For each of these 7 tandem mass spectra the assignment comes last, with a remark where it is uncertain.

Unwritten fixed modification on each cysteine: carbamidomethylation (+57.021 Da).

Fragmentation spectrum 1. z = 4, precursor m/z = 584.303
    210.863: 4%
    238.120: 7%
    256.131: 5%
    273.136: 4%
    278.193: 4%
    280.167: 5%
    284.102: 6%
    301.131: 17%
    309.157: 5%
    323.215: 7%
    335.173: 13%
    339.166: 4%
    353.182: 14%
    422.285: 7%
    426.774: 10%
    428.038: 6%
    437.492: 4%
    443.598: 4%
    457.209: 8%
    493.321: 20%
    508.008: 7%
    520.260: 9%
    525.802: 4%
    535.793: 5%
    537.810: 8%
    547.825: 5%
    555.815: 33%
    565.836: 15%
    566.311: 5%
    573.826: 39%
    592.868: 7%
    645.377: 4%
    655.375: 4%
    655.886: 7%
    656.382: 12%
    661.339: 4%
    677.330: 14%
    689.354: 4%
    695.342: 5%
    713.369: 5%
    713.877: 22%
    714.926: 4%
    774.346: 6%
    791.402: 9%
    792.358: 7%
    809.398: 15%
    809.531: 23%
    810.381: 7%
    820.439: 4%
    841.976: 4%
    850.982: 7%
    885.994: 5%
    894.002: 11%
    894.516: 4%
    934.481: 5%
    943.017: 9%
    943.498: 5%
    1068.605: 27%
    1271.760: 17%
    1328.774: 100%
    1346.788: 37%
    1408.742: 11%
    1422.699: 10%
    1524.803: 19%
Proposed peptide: PGPTPSGTNVGSSGR[Label:13C(6)]S[Phospho]PSK[Label:2H(4)]AVAAR[Label:13C(6)] - more likely than not, 65%; else PGPTPSGTNVGSS[Phospho]GR[Label:13C(6)]SPSK[Label:2H(4)]AVAAR[Label:13C(6)] - less likely, 20%
Protein's organism: Homo sapiens
Observed mass: 2333.183 Da
Ions assigned under the best match:
    210.863: 4% unknown
    238.120: 7% int(GPT-H2O)
    256.131: 5% int(GPT)
    273.136: 4% unknown
    278.193: 4% unknown
    280.167: 5% unknown
    284.102: 6% unknown
    301.131: 17% unknown
    309.157: 5% unknown
    323.215: 7% y3
    335.173: 13% b4-H2O
    339.166: 4% unknown
    353.182: 14% b4
    422.285: 7% y4
    426.774: 10% unknown
    428.038: 6% unknown
    437.492: 4% unknown
    443.598: 4% unknown
    457.209: 8% int(PSGTN)
    493.321: 20% y5
    508.008: 7% unknown
    520.260: 9% unknown
    525.802: 4% unknown
    535.793: 5% unknown
    537.810: 8% unknown
    547.825: 5% unknown
    555.815: 33% unknown
    565.836: 15% unknown
    566.311: 5% unknown
    573.826: 39% unknown
    592.868: 7% y12-H3PO4++
    645.377: 4% unknown
    655.375: 4% unknown
    655.886: 7% unknown
    656.382: 12% unknown
    661.339: 4% y20+++
    677.330: 14% b8-H2O
    689.354: 4% unknown
    695.342: 5% b8
    713.369: 5% unknown
    713.877: 22% y14++
    714.926: 4% unknown
    774.346: 6% unknown
    791.402: 9% unknown
    792.358: 7% b9-NH3
    809.398: 15% unknown
    809.531: 23% y8
    810.381: 7% unknown
    820.439: 4% y16++
    841.976: 4% unknown
    850.982: 7% unknown
    885.994: 5% unknown
    894.002: 11% y19-H3PO4++
    894.516: 4% unknown
    934.481: 5% y19-NH3++
    943.017: 9% unknown
    943.498: 5% unknown
    1068.605: 27% unknown
    1271.760: 17% y13-H3PO4
    1328.774: 100% y14-H3PO4
    1346.788: 37% unknown
    1408.742: 11% y14-H2O
    1422.699: 10% unknown
    1524.803: 19% unknown

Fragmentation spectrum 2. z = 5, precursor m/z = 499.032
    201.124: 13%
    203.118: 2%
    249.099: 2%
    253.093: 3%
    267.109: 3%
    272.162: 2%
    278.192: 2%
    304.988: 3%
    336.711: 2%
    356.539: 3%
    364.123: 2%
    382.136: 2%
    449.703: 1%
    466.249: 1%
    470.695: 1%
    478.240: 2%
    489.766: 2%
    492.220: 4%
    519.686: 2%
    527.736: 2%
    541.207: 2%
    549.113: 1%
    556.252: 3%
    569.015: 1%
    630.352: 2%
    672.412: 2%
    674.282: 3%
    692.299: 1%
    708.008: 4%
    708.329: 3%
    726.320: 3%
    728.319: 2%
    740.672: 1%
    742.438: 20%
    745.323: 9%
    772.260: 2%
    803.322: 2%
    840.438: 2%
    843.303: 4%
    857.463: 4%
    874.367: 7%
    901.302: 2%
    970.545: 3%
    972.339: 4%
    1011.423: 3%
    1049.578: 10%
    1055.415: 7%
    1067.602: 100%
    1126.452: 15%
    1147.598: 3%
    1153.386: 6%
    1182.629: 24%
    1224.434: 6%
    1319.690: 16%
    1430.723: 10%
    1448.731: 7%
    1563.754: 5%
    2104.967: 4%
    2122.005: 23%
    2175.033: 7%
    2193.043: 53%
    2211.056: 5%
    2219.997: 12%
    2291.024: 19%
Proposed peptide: SLAPDR[Label:13C(6)]S[Phospho]DDEHDPLDNTSR[Label:13C(6)]PR[Label:13C(6)] - almost certain, 99%
Modifications: a heavy SILAC label on R6, phosphorylation on S7, a heavy SILAC label on R19 and a heavy SILAC label on R21
Elemental formula: C78[13C]18H154N33O42P
Calculated mass: 2490.1271 Da
Bond coverage: 11 of 20
Protein's organism: Homo sapiens
Observed mass: 2490.124 Da
Residues the ladder does not order: S1-L2, P4-D8, N16-R19, P20-R21
Ions assigned:
    201.124: 13% b2
    203.118: 2% unknown
    249.099: 2% int(EH-H2O)
    253.093: 3% int(HD)
    267.109: 3% int(EH)
    272.162: 2% b3
    278.192: 2% y2
    304.988: 3% unknown
    336.711: 2% unknown
    356.539: 3% y9+++
    364.123: 2% int(DEH-H2O)
    382.136: 2% int(DEH)
    449.703: 1% unknown
    466.249: 1% unknown
    470.695: 1% unknown
    478.240: 2% unknown
    489.766: 2% unknown
    492.220: 4% unknown
    519.686: 2% unknown
    527.736: 2% unknown
    541.207: 2% unknown
    549.113: 1% unknown
    556.252: 3% unknown
    569.015: 1% unknown
    630.352: 2% unknown
    672.412: 2% unknown
    674.282: 3% unknown
    692.299: 1% unknown
    708.008: 4% unknown
    708.329: 3% unknown
    726.320: 3% unknown
    728.319: 2% unknown
    740.672: 1% y18+++
    742.438: 20% y6
    745.323: 9% unknown
    772.260: 2% int(PDR[Label:13C(6)]S[Phospho]DD)
    803.322: 2% unknown
    840.438: 2% y7-NH3
    843.303: 4% unknown
    857.463: 4% y7
    874.367: 7% unknown
    901.302: 2% unknown
    970.545: 3% y8
    972.339: 4% unknown
    1011.423: 3% unknown
    1049.578: 10% unknown
    1055.415: 7% unknown
    1067.602: 100% y9
    1126.452: 15% unknown
    1147.598: 3% unknown
    1153.386: 6% unknown
    1182.629: 24% y10
    1224.434: 6% unknown
    1319.690: 16% y11
    1430.723: 10% y12-H2O
    1448.731: 7% y12
    1563.754: 5% y13
    2104.967: 4% unknown
    2122.005: 23% y18-H3PO4
    2175.033: 7% unknown
    2193.043: 53% y19-H3PO4
    2211.056: 5% unknown
    2219.997: 12% y18
    2291.024: 19% y19

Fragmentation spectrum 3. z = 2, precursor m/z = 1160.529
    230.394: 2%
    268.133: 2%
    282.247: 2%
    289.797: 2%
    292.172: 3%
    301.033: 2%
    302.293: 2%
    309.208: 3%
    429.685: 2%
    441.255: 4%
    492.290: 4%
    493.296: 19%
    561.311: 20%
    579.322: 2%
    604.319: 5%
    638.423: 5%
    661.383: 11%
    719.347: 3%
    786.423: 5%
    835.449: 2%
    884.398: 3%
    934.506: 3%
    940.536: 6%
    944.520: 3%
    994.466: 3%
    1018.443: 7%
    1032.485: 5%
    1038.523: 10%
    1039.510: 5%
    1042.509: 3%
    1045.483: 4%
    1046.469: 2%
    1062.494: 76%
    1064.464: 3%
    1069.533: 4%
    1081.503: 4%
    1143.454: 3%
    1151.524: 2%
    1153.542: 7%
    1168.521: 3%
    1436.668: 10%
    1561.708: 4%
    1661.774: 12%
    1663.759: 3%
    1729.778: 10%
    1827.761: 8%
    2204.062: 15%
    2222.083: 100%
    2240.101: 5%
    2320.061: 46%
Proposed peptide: R[Label:13C(6)]ESIS[Phospho]PQPADSACSSPAPSTGK[Label:2H(4)] - highly likely, 90%
Modifications: a heavy SILAC label on R1, phosphorylation on S5 and a SILAC label on K22
Elemental formula: C84[13C]6H145[2H]4N28O39PS
Calculated mass: 2319.0447 Da
Bond coverage: 9 of 21
Protein's organism: Homo sapiens
Observed mass: 2319.043 Da
Residues the ladder does not order: R1-E2, S3-I4, P6-Q7, P8-D10, S11-C13, P16-A17, P18-S19, T20-K22
Ions assigned:
    230.394: 2% unknown
    268.133: 2% unknown
    282.247: 2% unknown
    289.797: 2% unknown
    292.172: 3% b2
    301.033: 2% unknown
    302.293: 2% unknown
    309.208: 3% y3
    429.685: 2% unknown
    441.255: 4% unknown
    492.290: 4% b4
    493.296: 19% y5
    561.311: 20% b5-H3PO4
    579.322: 2% unknown
    604.319: 5% unknown
    638.423: 5% unknown
    661.383: 11% y7
    719.347: 3% unknown
    786.423: 5% b7-H3PO4
    835.449: 2% y9
    884.398: 3% b7
    934.506: 3% unknown
    940.536: 6% unknown
    944.520: 3% unknown
    994.466: 3% unknown
    1018.443: 7% unknown
    1032.485: 5% unknown
    1038.523: 10% unknown
    1039.510: 5% unknown
    1042.509: 3% unknown
    1045.483: 4% unknown
    1046.469: 2% unknown
    1062.494: 76% unknown
    1064.464: 3% unknown
    1069.533: 4% b10-H3PO4
    1081.503: 4% unknown
    1143.454: 3% unknown
    1151.524: 2% precursor-H2O++
    1153.542: 7% y12
    1168.521: 3% unknown
    1436.668: 10% y15
    1561.708: 4% b15-H3PO4
    1661.774: 12% y17
    1663.759: 3% unknown
    1729.778: 10% b17-H3PO4
    1827.761: 8% b17
    2204.062: 15% unknown
    2222.083: 100% unknown
    2240.101: 5% unknown
    2320.061: 46% precursor

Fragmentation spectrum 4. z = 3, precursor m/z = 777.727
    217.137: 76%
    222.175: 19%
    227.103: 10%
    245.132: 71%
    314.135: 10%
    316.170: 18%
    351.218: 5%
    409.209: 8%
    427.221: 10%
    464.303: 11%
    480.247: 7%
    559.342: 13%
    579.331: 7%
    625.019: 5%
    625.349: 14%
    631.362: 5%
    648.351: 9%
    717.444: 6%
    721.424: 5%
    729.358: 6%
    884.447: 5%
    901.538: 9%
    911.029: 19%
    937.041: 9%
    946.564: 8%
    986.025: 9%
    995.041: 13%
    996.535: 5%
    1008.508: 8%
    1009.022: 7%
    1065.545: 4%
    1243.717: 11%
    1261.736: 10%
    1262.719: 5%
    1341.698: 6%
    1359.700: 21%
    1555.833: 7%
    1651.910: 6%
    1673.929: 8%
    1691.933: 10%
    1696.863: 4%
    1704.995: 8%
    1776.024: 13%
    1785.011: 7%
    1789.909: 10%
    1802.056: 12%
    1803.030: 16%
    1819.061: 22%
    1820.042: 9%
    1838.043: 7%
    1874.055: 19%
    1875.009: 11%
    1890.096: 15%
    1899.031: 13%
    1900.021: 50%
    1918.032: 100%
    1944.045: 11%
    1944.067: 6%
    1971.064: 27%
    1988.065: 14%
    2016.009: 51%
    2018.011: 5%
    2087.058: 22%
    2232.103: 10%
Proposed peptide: LMAPESIK[Label:2H(4)]PLTTS[Phospho]K[Label:2H(4)]S[Phospho]DLEAK[Label:2H(4)] - less likely, 25%; else LMAPESIK[Label:2H(4)]PLTT[Phospho]SK[Label:2H(4)]S[Phospho]DLEAK[Label:2H(4)] - less likely, 20%; else LMAPESIK[Label:2H(4)]PLTT[Phospho]S[Phospho]K[Label:2H(4)]SDLEAK[Label:2H(4)] - less likely, 15%; else LMAPESIK[Label:2H(4)]PLT[Phospho]TSK[Label:2H(4)]S[Phospho]DLEAK[Label:2H(4)] - less likely, 15%
Observed mass: 2330.159 Da
Ions assigned under the best match:
    217.137: 76% a2
    222.175: 19% y2
    227.103: 10% int(PE)
    245.132: 71% b2
    314.135: 10% int(PES)
    316.170: 18% b3
    351.218: 5% y3
    409.209: 8% unknown
    427.221: 10% int(PESI)
    464.303: 11% y4
    480.247: 7% unknown
    559.342: 13% int(PESIK[Label:2H(4)])
    579.331: 7% y5
    625.019: 5% unknown
    625.349: 14% unknown
    631.362: 5% unknown
    648.351: 9% y6-H3PO4
    717.444: 6% unknown
    721.424: 5% unknown
    729.358: 6% unknown
    884.447: 5% unknown
    901.538: 9% unknown
    911.029: 19% unknown
    937.041: 9% unknown
    946.564: 8% unknown
    986.025: 9% unknown
    995.041: 13% y18-H3PO4++
    996.535: 5% unknown
    1008.508: 8% y17++
    1009.022: 7% unknown
    1065.545: 4% unknown
    1243.717: 11% unknown
    1261.736: 10% unknown
    1262.719: 5% unknown
    1341.698: 6% unknown
    1359.700: 21% y12-H3PO4
    1555.833: 7% unknown
    1651.910: 6% unknown
    1673.929: 8% unknown
    1691.933: 10% y15-H3PO4
    1696.863: 4% unknown
    1704.995: 8% unknown
    1776.024: 13% unknown
    1785.011: 7% unknown
    1789.909: 10% y15
    1802.056: 12% unknown
    1803.030: 16% unknown
    1819.061: 22% unknown
    1820.042: 9% unknown
    1838.043: 7% unknown
    1874.055: 19% unknown
    1875.009: 11% unknown
    1890.096: 15% unknown
    1899.031: 13% unknown
    1900.021: 50% unknown
    1918.032: 100% y17-H3PO4
    1944.045: 11% unknown
    1944.067: 6% unknown
    1971.064: 27% unknown
    1988.065: 14% unknown
    2016.009: 51% y17
    2018.011: 5% unknown
    2087.058: 22% y18
    2232.103: 10% unknown

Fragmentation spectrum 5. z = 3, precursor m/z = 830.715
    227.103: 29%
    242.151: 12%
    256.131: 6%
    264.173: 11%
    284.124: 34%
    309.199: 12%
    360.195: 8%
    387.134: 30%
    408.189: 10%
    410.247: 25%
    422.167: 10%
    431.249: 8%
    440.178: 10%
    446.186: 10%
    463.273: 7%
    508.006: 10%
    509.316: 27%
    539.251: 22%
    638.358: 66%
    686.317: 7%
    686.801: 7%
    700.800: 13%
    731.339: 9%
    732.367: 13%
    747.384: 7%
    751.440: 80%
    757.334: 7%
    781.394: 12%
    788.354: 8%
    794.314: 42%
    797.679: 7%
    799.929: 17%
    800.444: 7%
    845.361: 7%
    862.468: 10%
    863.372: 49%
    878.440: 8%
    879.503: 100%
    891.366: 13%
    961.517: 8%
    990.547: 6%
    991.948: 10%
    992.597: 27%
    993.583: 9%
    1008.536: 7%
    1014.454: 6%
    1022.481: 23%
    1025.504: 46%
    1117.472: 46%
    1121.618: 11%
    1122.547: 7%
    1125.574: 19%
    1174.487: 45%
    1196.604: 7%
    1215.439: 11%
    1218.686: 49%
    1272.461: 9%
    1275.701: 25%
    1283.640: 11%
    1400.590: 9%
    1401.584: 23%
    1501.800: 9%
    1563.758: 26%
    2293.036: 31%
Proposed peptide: CPEPPSGS[Phospho]PPEGPEIQLEVTQR[Label:13C(6)] - more likely than not, 75%; else CPEPPS[Phospho]GSPPEGPEIQLEVTQR[Label:13C(6)] - less likely, 20%
Protein's organism: Homo sapiens
Observed mass: 2489.123 Da
Ions assigned under the best match:
    227.103: 29% int(PE)
    242.151: 12% int(IQ)
    256.131: 6% unknown
    264.173: 11% unknown
    284.124: 34% int(PEG)
    309.199: 12% y2
    360.195: 8% unknown
    387.134: 30% b3
    408.189: 10% unknown
    410.247: 25% y3
    422.167: 10% unknown
    431.249: 8% y7-H2O++
    440.178: 10% unknown
    446.186: 10% unknown
    463.273: 7% unknown
    508.006: 10% unknown
    509.316: 27% y4
    539.251: 22% unknown
    638.358: 66% y5
    686.317: 7% unknown
    686.801: 7% unknown
    700.800: 13% unknown
    731.339: 9% unknown
    732.367: 13% unknown
    747.384: 7% unknown
    751.440: 80% y6
    757.334: 7% unknown
    781.394: 12% unknown
    788.354: 8% unknown
    794.314: 42% b8-H3PO4
    797.679: 7% unknown
    799.929: 17% y14++
    800.444: 7% unknown
    845.361: 7% unknown
    862.468: 10% y7-NH3
    863.372: 49% unknown
    878.440: 8% unknown
    879.503: 100% y7
    891.366: 13% b9-H3PO4
    961.517: 8% unknown
    990.547: 6% unknown
    991.948: 10% unknown
    992.597: 27% y8
    993.583: 9% unknown
    1008.536: 7% unknown
    1014.454: 6% unknown
    1022.481: 23% unknown
    1025.504: 46% unknown
    1117.472: 46% b11-H3PO4
    1121.618: 11% y9
    1122.547: 7% unknown
    1125.574: 19% unknown
    1174.487: 45% b12-H3PO4
    1196.604: 7% unknown
    1215.439: 11% b11
    1218.686: 49% y10
    1272.461: 9% b12
    1275.701: 25% y11
    1283.640: 11% unknown
    1400.590: 9% b14-H3PO4
    1401.584: 23% unknown
    1501.800: 9% y13
    1563.758: 26% unknown
    2293.036: 31% unknown

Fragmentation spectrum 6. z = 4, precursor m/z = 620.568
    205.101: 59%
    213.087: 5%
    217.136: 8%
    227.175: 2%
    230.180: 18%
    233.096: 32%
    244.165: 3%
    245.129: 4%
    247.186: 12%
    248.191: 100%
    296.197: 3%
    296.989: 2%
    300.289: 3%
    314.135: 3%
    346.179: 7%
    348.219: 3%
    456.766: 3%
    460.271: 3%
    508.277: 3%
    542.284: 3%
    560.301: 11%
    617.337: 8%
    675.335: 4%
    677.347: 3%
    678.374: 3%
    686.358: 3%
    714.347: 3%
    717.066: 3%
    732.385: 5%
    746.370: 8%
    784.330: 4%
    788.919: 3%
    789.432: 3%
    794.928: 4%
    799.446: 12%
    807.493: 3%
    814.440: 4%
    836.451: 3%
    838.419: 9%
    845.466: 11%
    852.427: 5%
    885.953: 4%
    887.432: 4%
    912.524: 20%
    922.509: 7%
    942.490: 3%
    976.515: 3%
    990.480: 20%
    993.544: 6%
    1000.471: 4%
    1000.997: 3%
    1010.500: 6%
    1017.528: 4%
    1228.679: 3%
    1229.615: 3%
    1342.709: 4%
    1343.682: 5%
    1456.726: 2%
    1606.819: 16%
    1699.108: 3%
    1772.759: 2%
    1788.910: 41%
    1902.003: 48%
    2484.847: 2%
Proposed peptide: TMIIS[Phospho]PER[Label:13C(6)]LDPFADGGK[Label:2H(4)]TPDPK[Label:2H(4)] - highly likely, 90%
Modifications: phosphorylation on S5, a heavy SILAC label on R8, a SILAC label on K17 and a SILAC label on K22
Elemental formula: C99[13C]6H162[2H]8N27O37PS
Calculated mass: 2478.2413 Da
Bond coverage: 6 of 21
Protein's organism: Homo sapiens
Observed mass: 2478.243 Da
Residues the ladder does not order: T1-M2, I4-F12, D14-T18, P19-D20, P21-K22
Ions assigned:
    205.101: 59% a2
    213.087: 5% unknown
    217.136: 8% unknown
    227.175: 2% unknown
    230.180: 18% y2-H2O
    233.096: 32% b2
    244.165: 3% unknown
    245.129: 4% unknown
    247.186: 12% unknown
    248.191: 100% y2
    296.197: 3% unknown
    296.989: 2% unknown
    300.289: 3% unknown
    314.135: 3% int(TPD)
    346.179: 7% b3
    348.219: 3% int(GGK[Label:2H(4)]T)
    456.766: 3% unknown
    460.271: 3% y4
    508.277: 3% unknown
    542.284: 3% unknown
    560.301: 11% unknown
    617.337: 8% int(PER[Label:13C(6)]LD)
    675.335: 4% unknown
    677.347: 3% unknown
    678.374: 3% unknown
    686.358: 3% unknown
    714.347: 3% unknown
    717.066: 3% unknown
    732.385: 5% unknown
    746.370: 8% unknown
    784.330: 4% unknown
    788.919: 3% unknown
    789.432: 3% unknown
    794.928: 4% unknown
    799.446: 12% unknown
    807.493: 3% unknown
    814.440: 4% unknown
    836.451: 3% unknown
    838.419: 9% unknown
    845.466: 11% unknown
    852.427: 5% unknown
    885.953: 4% unknown
    887.432: 4% unknown
    912.524: 20% unknown
    922.509: 7% y9
    942.490: 3% unknown
    976.515: 3% y10-NH3
    990.480: 20% unknown
    993.544: 6% y10
    1000.471: 4% unknown
    1000.997: 3% unknown
    1010.500: 6% b18++
    1017.528: 4% unknown
    1228.679: 3% unknown
    1229.615: 3% unknown
    1342.709: 4% unknown
    1343.682: 5% unknown
    1456.726: 2% unknown
    1606.819: 16% unknown
    1699.108: 3% unknown
    1772.759: 2% unknown
    1788.910: 41% unknown
    1902.003: 48% unknown
    2484.847: 2% unknown

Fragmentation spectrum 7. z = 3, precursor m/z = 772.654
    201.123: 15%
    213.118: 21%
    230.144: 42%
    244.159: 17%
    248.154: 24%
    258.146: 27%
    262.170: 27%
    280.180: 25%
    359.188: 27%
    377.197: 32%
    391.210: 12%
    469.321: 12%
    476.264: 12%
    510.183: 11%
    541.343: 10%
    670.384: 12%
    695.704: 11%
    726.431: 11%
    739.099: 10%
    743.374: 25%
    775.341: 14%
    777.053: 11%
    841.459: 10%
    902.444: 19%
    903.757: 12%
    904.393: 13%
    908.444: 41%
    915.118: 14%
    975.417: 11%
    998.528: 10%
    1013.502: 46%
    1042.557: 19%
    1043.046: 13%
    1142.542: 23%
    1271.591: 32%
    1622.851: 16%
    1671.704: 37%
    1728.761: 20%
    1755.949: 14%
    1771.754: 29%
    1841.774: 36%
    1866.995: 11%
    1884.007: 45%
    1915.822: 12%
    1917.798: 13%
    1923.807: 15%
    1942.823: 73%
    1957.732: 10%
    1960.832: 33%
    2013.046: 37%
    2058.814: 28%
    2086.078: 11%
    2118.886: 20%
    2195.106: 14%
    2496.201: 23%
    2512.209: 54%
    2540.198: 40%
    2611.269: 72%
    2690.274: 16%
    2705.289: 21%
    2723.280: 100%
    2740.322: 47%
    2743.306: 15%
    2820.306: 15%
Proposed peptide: TGVTSTSDS[Phospho]EEEGDDQEGEK[Label:2H(4)]K[Label:2H(4)] - less likely, 25%; else TGVTS[Phospho]TSDSEEEGDDQEGEK[Label:2H(4)]K[Label:2H(4)] - less likely, 25%; else TGVTSTS[Phospho]DSEEEGDDQEGEK[Label:2H(4)]K[Label:2H(4)] - less likely, 20%; else TGVTST[Phospho]SDSEEEGDDQEGEK[Label:2H(4)]K[Label:2H(4)] - less likely, 10%
Observed mass: 2314.940 Da
Ions assigned under the best match:
    201.123: 15% unknown
    213.118: 21% unknown
    230.144: 42% unknown
    244.159: 17% unknown
    248.154: 24% unknown
    258.146: 27% b3
    262.170: 27% unknown
    280.180: 25% unknown
    359.188: 27% b4
    377.197: 32% unknown
    391.210: 12% unknown
    469.321: 12% y4
    476.264: 12% unknown
    510.183: 11% unknown
    541.343: 10% unknown
    670.384: 12% unknown
    695.704: 11% unknown
    726.431: 11% y6
    739.099: 10% unknown
    743.374: 25% unknown
    775.341: 14% unknown
    777.053: 11% unknown
    841.459: 10% y7
    902.444: 19% unknown
    903.757: 12% unknown
    904.393: 13% unknown
    908.444: 41% unknown
    915.118: 14% unknown
    975.417: 11% unknown
    998.528: 10% unknown
    1013.502: 46% y9
    1042.557: 19% unknown
    1043.046: 13% unknown
    1142.542: 23% y10
    1271.591: 32% y11
    1622.851: 16% unknown
    1671.704: 37% y15-H3PO4
    1728.761: 20% unknown
    1755.949: 14% unknown
    1771.754: 29% unknown
    1841.774: 36% unknown
    1866.995: 11% unknown
    1884.007: 45% unknown
    1915.822: 12% unknown
    1917.798: 13% unknown
    1923.807: 15% unknown
    1942.823: 73% unknown
    1957.732: 10% y17
    1960.832: 33% y18-H3PO4
    2013.046: 37% unknown
    2058.814: 28% y18
    2086.078: 11% unknown
    2118.886: 20% unknown
    2195.106: 14% unknown
    2496.201: 23% unknown
    2512.209: 54% unknown
    2540.198: 40% unknown
    2611.269: 72% unknown
    2690.274: 16% unknown
    2705.289: 21% unknown
    2723.280: 100% unknown
    2740.322: 47% unknown
    2743.306: 15% unknown
    2820.306: 15% unknown

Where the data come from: The sample material stems from Homo sapiens. Proteolysis was carried out with trypsin. The mass spectrometer was Q Exactive HF-X. Fragments with a clear isotope pattern were recalculated as singly charged ions.